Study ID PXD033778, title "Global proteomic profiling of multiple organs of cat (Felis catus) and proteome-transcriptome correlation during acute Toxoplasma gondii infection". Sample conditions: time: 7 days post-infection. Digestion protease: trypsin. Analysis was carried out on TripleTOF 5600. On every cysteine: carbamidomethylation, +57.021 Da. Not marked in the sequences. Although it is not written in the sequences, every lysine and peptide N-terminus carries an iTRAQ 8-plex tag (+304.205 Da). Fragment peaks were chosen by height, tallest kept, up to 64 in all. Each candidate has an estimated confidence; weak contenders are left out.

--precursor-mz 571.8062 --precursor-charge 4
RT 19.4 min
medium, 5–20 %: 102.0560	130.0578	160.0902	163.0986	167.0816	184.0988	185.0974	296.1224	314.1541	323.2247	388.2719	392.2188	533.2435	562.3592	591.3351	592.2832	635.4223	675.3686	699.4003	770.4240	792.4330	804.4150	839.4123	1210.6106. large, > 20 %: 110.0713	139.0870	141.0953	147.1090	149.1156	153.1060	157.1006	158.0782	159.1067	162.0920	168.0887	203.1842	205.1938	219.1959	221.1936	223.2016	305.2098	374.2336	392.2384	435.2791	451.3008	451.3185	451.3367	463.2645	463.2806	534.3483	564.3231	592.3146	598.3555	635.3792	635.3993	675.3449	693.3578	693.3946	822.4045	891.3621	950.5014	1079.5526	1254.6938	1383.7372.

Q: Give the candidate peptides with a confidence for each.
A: SAETEKEMATM[Oxidation]K, confident

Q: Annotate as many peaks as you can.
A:
- 592.3146: b3
- 451.3185: y1
- 392.2384: b1
- 463.2806: b2
- 534.3483: y2-CH4SO
- 305.2098: whole tag
- 1383.7372: b7
- 564.3231: a3
- 1254.6938: b6
- 598.3555: y2
- 693.3578: b4
- 435.2791: a2
- 822.4045: b5
- 770.4240: y4
- 792.4330: internal ETEK
- 675.3686: b4-H2O
- 699.4003: y3

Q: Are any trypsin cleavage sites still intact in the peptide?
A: missed=1; after K6.